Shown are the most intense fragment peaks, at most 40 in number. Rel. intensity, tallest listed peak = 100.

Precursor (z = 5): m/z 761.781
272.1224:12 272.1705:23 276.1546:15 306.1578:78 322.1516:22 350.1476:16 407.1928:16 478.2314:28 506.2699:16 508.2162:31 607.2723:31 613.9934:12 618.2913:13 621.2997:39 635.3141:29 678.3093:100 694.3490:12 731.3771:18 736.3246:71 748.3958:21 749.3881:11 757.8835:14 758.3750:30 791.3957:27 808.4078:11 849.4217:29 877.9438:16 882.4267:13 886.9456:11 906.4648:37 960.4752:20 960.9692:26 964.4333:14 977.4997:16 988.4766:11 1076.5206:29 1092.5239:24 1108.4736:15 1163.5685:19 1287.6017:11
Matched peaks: y2 +EK (276.1546), y3 +M (407.1928), y4 +A (478.2314), y5 +E (607.2723), y6 +A (678.3093), y7 +I (791.3957), y10 +GDL (1076.5206), y18++ (960.4752), b12++ (694.3490), b13++ +Q (758.3750), b16++ +VGT (886.9456), b16-H2O++ (877.9438), int(AEA) (272.1224), y18++ M+1 (960.9692)
Leading candidate: LSKPC[Carbamidomethyl]QN[Deamidated]KTEISQVGTISANNDKTIGDLIAEAMEK
Certainty: fair
Other candidates: LSKPC[Carbamidomethyl]Q[Deamidated]NKTEISQVGTISANNDKTIGDLIAEAMEK (speculative)
Too few site-determining ions to place the modification firmly.

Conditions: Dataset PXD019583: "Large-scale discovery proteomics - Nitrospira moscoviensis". The specimen is from Nitrospira moscoviensis. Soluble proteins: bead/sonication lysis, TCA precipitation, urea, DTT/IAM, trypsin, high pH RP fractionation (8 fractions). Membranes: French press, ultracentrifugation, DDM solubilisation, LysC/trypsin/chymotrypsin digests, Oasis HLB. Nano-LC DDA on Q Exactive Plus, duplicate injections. The sample: run type: fraction series; strain: M-1; genome: NZ_CP011801.1; material: cells; medium: NOB mineral salts medium with nitrite; setting: membrane bioreactor, steady state; extract: soluble protein fraction, high pH reversed-phase fractionated; fraction: high pH fraction 6. Digestion enzyme: trypsin.